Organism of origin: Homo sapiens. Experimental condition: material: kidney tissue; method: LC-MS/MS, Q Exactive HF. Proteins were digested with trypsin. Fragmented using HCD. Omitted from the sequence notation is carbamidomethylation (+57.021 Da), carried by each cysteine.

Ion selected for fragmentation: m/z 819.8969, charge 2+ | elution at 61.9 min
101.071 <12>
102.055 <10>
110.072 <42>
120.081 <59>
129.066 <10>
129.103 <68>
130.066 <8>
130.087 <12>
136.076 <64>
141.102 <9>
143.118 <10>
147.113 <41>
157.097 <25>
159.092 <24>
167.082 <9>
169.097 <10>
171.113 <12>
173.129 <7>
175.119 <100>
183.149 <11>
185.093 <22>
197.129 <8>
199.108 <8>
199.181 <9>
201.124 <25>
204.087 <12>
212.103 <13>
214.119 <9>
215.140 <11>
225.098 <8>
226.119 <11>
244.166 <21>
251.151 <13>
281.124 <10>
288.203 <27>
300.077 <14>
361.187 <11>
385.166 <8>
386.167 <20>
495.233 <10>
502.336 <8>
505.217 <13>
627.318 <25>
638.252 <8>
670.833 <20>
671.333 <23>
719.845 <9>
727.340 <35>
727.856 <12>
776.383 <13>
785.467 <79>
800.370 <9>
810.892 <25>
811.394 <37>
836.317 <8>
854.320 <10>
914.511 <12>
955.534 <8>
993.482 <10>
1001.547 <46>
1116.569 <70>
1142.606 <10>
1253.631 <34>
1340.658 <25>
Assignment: SPNSHDSEPWTLLR 99%
Calculated monoisotopic mass: 1637.7798 Da
Explained intensity: 58%
Bonds covered: 11 of 13
Measured neutral mass: 1637.779 Da
Order not fixed by the main ion series: P9-W10, T11-L12
Marked peaks:
  102.06 imm E
  110.07 imm H
  157.10 a2
  159.09 imm W
  167.08 b2-H2O
  175.12 y1
  185.09 b2
  197.13 internal-TL-H2O
  212.10 internal-PN
  215.14 internal-TL
  225.10 internal-SH
  281.12 b3-H2O
  288.20 y2
  386.17 b4
  502.34 y4
  505.22 b5-H2O
  627.32 y10^2
  638.25 b6
  670.83 y11^2
  671.33 y11^2+i
  727.86 y12^2
  776.38 y13^2
  785.47 y6
  810.89 precursor-H2O^2
  811.39 precursor-H2O^2+i
  836.32 b8-H2O
  914.51 y7
  1001.55 y8
  1116.57 y9
  1253.63 y10
  1340.66 y11